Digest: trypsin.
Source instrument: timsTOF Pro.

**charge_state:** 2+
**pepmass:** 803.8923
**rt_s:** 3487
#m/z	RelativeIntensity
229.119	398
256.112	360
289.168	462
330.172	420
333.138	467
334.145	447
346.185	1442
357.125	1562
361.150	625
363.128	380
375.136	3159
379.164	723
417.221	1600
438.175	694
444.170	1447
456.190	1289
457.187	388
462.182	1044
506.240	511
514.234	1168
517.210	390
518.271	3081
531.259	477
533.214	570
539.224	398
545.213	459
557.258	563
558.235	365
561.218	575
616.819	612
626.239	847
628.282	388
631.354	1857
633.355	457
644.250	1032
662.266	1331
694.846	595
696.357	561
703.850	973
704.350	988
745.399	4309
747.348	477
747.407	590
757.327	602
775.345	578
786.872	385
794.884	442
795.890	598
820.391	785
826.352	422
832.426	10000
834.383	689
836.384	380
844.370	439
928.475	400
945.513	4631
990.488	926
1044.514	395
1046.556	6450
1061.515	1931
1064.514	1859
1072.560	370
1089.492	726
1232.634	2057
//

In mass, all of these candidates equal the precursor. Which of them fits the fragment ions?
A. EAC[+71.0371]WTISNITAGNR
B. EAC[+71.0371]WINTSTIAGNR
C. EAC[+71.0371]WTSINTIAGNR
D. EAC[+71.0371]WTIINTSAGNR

Best fit: A
How many b and y ions does each candidate match? 16 for A, 9 for B, 12 for C and 12 for D.

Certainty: 99%
Assigned peaks:
- 346.185: y3 +GNR
- 417.221: y4 +A
- 518.271: y5 +T
- 631.354: y6 +I
- 745.399: y7 +N
- 832.426: y8 +S
- 945.513: y9 +I
- 1046.556: y10 +T
- 1232.634: y11 +W
- 616.819: y11^2+
- 703.850: y12^2+ +C[+71.0371]
- 375.136: b3 +EAC[+71.0371]
- 561.218: b4 +W
- 662.266: b5 +T
- 775.345: b6 +I
- 1089.492: b9 +SNI
- 928.475: y9-NH3
- 694.846: y12-H2O^2+
- 357.125: b3-H2O
- 644.250: b5-H2O
- 757.327: b6-H2O
- 844.370: b7-H2O
- 747.348: a6
- 1061.515: a9
- 794.884: precursor-H2O^2+
- 444.170: internal-C[+71.0371]WT-H2O
- 462.182: internal-C[+71.0371]WT
- 704.350: y12^2+ M+1